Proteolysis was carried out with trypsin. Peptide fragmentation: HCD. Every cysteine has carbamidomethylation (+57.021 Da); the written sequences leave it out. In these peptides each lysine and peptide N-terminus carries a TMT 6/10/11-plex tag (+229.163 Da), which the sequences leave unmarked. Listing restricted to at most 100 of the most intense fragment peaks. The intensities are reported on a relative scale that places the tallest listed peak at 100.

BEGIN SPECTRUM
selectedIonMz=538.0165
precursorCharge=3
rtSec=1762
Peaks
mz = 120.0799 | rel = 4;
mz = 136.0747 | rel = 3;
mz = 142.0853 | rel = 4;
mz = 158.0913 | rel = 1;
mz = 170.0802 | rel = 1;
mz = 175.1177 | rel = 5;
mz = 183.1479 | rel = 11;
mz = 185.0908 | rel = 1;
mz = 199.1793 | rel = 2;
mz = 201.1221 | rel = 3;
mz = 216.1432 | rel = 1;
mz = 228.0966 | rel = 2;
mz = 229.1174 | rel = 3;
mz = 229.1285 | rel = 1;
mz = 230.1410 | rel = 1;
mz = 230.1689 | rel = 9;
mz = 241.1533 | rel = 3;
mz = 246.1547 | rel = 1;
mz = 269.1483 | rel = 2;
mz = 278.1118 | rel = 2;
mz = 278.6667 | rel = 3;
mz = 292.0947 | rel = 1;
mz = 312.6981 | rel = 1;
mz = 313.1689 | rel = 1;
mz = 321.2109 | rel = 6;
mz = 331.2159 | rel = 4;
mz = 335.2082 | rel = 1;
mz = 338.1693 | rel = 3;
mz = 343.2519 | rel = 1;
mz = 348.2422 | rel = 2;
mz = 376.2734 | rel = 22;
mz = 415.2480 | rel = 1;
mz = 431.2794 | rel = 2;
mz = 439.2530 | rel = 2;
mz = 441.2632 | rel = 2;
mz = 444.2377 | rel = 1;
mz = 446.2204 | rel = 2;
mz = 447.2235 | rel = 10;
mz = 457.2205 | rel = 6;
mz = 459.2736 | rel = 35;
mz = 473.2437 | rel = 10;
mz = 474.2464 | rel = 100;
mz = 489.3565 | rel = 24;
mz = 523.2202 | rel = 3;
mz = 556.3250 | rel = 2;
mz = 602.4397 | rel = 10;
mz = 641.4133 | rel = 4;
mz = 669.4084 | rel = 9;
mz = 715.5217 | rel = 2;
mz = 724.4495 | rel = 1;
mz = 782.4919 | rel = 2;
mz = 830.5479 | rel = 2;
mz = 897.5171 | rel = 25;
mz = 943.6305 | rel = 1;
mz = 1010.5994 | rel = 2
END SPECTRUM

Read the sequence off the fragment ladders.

The uncharged mass of the precursor at m/z 538.0165 (3+) is 1611.028 Da.

y ions: C-terminus first, starting mass water plus a proton (19.018):
y1 376.2734: +357.2556 = K(+229.16)
y2 489.3565: +113.0831 = L/I
y3 602.4397: +113.0832 = L/I
y4 715.5217: +113.0820 = L/I
y5 830.5479: +115.0262 = D
y6 943.6305: +113.0826 = L/I
From the last y ion to the intact peptide (MH+): 668.40 = an open gap

b ladder, read from the N-terminal end, beginning with a proton (1.007):
b1 331.2159: +330.2086 = T with the terminal +229.16
b2 459.2736: +128.0577 = Q
b3 556.3250: +97.0514 = P
b4 669.4084: +113.0834 = L/I
b5 782.4919: +113.0835 = L/I
b6 897.5171: +115.0252 = D
b7 1010.5994: +113.0823 = L/I
From the last b ion up to MH+ less water: 583.42 = an open gap

TQPILDILLK, calculated mass 1611.038 Da, is the peptide that was matched. The ladders do not distinguish L from I.

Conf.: high
Matched peaks:
376.2734,y1
489.3565,y2
602.4397,y3
715.5217,y4
830.5479,y5
943.6305,y6
641.4133,y9++
331.2159,b1
459.2736,b2
556.3250,b3
669.4084,b4
782.4919,b5
897.5171,b6
1010.5994,b7
441.2632,b2-H2O
431.2794,a2
201.1221,internal LD-CO
229.1174,internal LD
439.2530,internal PILD
230.1689,cleaved tag